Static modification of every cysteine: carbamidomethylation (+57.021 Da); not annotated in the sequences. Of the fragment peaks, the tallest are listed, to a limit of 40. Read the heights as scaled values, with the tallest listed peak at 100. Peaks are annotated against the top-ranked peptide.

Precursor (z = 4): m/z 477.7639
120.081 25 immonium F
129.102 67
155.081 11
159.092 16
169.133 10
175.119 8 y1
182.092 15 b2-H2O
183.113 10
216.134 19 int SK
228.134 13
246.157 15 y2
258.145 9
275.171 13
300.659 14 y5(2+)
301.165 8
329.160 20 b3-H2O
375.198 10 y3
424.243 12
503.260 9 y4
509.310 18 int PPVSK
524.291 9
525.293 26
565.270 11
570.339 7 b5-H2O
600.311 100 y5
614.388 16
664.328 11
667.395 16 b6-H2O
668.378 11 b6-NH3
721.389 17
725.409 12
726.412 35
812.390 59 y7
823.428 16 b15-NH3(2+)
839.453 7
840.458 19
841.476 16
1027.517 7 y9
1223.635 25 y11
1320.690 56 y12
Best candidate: QAFLKPPVSKPDPQEAR
Probability: 99%
Not ruled out: none close
Modifications: none; Elemental formula: C86H138N24O25; Theoretical neutral mass: 1907.0265 Da; Mass error: -0.0 ppm; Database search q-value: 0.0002; Source protein: Transcription elongation factor SPT6 (LOC113502227, A0A7E5WFP0); Species: Trichoplusia ni; Order not fixed by the main ion series: Q1-K5, P7-V8, S9-K10, P11-D12

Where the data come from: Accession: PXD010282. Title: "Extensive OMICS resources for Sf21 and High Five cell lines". Species listed for the study: Spodoptera frugiperda and Trichoplusia ni. Sample conditions: strain: High Five; material: cells; extract: tryptic peptides, high pH reversed-phase prefractionated; method: MaxQuant Andromeda peak list, HCD FTMS. The digest was prepared with trypsin. Charge deconvolution was applied to those fragments whose charge was readable.